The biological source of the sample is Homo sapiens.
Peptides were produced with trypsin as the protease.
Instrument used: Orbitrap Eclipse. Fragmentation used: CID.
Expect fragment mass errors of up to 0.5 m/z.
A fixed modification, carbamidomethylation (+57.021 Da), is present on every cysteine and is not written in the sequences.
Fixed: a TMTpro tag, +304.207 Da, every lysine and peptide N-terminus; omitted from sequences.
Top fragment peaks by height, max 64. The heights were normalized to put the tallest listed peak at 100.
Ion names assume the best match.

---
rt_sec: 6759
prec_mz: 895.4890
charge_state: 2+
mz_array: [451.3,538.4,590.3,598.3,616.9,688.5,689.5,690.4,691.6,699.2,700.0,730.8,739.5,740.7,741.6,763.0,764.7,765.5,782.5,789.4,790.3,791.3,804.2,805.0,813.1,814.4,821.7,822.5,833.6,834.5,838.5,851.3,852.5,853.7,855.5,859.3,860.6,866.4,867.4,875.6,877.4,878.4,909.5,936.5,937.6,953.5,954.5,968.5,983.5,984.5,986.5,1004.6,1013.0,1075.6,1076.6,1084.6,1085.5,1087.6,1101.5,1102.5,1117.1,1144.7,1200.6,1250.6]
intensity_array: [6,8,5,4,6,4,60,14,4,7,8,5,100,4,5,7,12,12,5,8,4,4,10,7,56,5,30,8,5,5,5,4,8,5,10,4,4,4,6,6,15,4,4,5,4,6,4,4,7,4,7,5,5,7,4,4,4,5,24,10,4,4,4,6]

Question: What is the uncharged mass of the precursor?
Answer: The m/z less the proton mass (1.00728), all multiplied by 2, is 1788.963 Da.

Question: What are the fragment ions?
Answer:
ion	m/z
y_6	804.2
y_9 +PSL	1101.5
y_10 +V	1200.6
b_3 +DGI	590.3
b_4 +V	689.5
b_8	1087.6
b_9 +Y	1250.6
y_9-NH3	1084.6
b_6-H2O	855.5
b_7-H2O	968.5
b_4+i	690.4
y_6+i	805.0
y_9+i	1102.5

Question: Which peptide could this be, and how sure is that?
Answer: DGIVPSLTYQVFF
Certainty: 0.99
Could also be: none in contention